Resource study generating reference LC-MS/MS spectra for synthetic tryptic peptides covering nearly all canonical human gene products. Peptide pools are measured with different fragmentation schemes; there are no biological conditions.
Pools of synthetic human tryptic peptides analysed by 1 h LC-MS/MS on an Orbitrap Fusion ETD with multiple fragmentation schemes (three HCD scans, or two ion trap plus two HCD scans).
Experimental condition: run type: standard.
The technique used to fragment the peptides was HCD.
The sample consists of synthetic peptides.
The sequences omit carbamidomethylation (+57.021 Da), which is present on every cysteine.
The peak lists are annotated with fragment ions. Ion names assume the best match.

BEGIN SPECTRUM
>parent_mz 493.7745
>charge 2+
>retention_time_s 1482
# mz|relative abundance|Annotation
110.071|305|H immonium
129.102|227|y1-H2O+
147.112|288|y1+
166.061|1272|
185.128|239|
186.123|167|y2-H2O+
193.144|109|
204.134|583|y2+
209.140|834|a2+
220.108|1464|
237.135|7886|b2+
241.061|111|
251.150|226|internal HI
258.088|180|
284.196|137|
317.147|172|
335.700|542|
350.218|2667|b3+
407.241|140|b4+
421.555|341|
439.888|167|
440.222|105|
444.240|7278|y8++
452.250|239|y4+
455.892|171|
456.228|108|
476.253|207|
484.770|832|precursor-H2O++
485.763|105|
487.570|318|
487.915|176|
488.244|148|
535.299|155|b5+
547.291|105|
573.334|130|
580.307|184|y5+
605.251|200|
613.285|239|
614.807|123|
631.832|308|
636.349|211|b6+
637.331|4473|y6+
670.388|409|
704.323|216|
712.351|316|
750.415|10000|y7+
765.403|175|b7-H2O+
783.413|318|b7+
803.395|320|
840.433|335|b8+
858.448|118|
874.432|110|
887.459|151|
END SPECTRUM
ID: VHIGQTFGK (99%)
PTMs: none
Molecular formula: C45H71N13O12
Monoisotopic mass: 985.5345 Da
Mass error: -0.1 ppm
Intensity explained: 81%
Measured neutral mass: 985.534 Da
Order not fixed by the main ion series: none
Apparently also in the isolation window: IAVVEEDGR/2 at m/z 494.26, with b2+ 185.128, b3+ 284.196, y5+ 605.251, y6+ 704.323, y7+ 803.395, y8+ 874.432